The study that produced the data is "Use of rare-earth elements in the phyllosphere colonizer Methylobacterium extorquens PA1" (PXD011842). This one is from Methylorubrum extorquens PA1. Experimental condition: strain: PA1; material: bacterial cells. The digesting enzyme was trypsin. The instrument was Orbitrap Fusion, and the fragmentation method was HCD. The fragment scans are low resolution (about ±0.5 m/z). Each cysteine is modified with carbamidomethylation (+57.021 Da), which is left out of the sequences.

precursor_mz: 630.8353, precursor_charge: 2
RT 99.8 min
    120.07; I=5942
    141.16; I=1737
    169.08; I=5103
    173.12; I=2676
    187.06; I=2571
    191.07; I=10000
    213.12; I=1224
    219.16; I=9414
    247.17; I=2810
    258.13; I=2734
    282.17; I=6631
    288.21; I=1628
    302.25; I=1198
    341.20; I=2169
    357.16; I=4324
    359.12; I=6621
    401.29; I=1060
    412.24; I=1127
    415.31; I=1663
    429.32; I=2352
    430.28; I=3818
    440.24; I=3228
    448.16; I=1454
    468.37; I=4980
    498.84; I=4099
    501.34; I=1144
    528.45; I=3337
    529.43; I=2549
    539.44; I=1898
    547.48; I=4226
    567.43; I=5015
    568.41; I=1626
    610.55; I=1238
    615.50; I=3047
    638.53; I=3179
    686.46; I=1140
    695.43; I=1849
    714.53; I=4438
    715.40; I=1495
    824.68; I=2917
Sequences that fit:
1. FVPALWVAGETA	confident
Molecular formula: C61H89N13O16; Calculated monoisotopic mass: 1259.6550 Da; Mass error: +0.8 ppm; Matched intensity: 33%; Bond coverage: 6 of 11; Observed mass: 1259.656 Da; Residues whose order the peaks leave open: F1-V2, P3-A4, A8-E10, T11-A12
Fragment ions: y2-H2O 173.12 | y2 191.07 | a2 219.16 | b2 247.17 | y3-H2O 302.25 | b4 415.31 | y5 448.16 | b5 528.45 | y6 547.48 | b6 714.53 | b6+i 715.40